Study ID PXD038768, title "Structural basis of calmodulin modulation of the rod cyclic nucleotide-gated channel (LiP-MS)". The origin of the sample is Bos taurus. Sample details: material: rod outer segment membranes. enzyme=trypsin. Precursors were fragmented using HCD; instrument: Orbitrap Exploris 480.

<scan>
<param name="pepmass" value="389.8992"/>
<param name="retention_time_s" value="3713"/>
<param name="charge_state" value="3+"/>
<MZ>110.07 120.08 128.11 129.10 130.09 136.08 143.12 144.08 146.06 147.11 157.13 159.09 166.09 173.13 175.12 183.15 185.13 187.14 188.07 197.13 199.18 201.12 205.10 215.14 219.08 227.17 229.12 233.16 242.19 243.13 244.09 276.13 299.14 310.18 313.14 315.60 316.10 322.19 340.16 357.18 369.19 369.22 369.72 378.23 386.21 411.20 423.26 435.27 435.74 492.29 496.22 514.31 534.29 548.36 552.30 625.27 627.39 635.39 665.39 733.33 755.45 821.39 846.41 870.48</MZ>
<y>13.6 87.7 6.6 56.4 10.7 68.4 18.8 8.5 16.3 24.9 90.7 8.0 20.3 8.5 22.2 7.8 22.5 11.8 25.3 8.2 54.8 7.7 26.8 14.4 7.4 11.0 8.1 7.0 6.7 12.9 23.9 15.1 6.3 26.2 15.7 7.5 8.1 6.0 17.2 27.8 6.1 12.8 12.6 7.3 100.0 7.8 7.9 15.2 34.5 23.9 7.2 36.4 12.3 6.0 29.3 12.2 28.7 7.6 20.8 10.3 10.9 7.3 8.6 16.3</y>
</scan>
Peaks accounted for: 386.21: y4, 157.13: a2, 514.31: y5, 435.74: y8(2+), 627.39: y6, 357.18: internal-IDQ, 492.29: y9(2+), 185.13: b2, 175.12: y1, 870.48: y8, 369.72: y7-NH3(2+), 755.45: y7, 378.23: y7(2+), 369.19: y4-NH3
What it could be:
* ALIDQLKPGGR, very strong, 99%
Elemental formula: C51H90N16O15 | Share of listed intensity explained: 34% | Cleavages seen: 7 of 10 | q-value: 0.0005 | From protein: Protein-L-isoaspartate(D-aspartate) O-methyltransferase (PCMT1, P15246) | Position in protein: 168-178 | Neutral mass: 1166.676 Da | Specificity: one end was not made by the enzyme | Stretches of unproven order: A1-L2, P8-G10